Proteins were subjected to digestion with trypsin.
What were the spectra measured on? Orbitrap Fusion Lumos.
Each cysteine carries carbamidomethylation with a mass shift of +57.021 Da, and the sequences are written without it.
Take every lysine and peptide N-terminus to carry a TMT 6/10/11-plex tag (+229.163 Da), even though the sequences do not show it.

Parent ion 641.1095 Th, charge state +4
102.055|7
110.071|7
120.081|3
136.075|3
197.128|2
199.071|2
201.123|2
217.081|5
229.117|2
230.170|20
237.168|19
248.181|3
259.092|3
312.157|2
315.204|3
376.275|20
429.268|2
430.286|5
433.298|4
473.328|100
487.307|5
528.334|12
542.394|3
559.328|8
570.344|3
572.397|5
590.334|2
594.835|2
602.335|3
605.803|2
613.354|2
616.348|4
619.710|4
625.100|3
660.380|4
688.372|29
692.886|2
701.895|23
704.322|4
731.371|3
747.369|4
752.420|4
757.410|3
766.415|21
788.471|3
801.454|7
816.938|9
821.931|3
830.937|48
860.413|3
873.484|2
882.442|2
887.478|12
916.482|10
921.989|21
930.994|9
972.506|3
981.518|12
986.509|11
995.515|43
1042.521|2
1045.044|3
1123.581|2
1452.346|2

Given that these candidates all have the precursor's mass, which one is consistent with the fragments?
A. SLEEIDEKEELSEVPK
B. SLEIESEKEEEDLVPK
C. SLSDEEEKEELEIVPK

A = SLEEIDEKEELSEVPK.

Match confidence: firm, 99%
Identified fragments: Imm-E 102.055, internal VP 197.128, internal SE-H2O 199.071, internal LS 201.123, internal SE 217.081, internal ID 229.117, cleaved tag 230.170, y2++ 237.168, internal EE 259.092, y1 376.275, b2 430.286, y2 473.328, internal EK 487.307, b3 559.328, y3 572.397, internal DEK 602.335, internal EKE 616.348, a4 660.380, b4 688.372, b8-H2O++ 692.886, b8++ 701.895, b9-H2O++ 757.410, b9++ 766.415, y5 788.471, b5 801.454, b10-H2O++ 821.931, b10++ 830.937, b11++ 887.478, b6 916.482, b12-H2O++ 921.989, b12++ 930.994, b13-H2O++ 986.509, b13++ 995.515, b14++ 1045.044